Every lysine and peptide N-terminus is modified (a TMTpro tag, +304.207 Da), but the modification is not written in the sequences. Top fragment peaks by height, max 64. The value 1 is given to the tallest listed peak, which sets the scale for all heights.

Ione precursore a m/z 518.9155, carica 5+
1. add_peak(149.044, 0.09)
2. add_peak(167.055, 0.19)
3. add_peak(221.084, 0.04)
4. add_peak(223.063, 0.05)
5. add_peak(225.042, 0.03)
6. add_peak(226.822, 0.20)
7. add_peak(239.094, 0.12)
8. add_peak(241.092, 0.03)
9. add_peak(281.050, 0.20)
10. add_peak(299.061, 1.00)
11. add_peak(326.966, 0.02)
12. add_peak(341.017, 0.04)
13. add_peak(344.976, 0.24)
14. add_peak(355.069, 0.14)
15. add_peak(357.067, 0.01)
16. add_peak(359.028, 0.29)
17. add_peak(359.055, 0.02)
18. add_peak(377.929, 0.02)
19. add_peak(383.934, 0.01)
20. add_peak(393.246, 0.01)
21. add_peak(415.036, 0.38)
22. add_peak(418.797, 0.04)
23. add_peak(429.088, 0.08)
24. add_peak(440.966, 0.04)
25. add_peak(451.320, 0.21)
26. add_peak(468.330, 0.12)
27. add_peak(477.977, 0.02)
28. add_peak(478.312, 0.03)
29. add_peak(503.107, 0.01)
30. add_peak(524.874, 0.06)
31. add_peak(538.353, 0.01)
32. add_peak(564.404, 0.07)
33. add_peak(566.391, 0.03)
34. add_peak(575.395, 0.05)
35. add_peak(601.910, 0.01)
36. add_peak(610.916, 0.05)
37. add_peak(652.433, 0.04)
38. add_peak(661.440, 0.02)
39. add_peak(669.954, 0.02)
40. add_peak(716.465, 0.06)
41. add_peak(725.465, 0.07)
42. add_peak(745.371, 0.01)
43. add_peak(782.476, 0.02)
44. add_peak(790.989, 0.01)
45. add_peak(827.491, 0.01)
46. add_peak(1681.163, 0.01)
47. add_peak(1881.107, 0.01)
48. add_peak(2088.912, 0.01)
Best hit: KVVITATQMLDSMIK
Confidence: 0.99
Alternatives: none
Mods: only the fixed ones
Theoretical neutral mass: 2589.5419 Da
Cleavages seen: 11 of 14
Stretches of unproven order: K1-V2, L10-D11, S12-M13
Marked peaks:
418.797: b(2)^2+
451.320: y(1)
468.330: b(3)^2+
524.874: b(4)^2+
564.404: y(2)
566.391: b(5)-H2O^2+
575.395: b(5)^2+
601.910: b(6)-H2O^2+
610.916: b(6)^2+
652.433: b(7)-H2O^2+
661.440: b(7)^2+
716.465: b(8)-H2O^2+
725.465: b(8)^2+
782.476: y(4)
790.989: b(9)^2+

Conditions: Digestion was done with trypsin. Analysis was carried out on Orbitrap Fusion Lumos.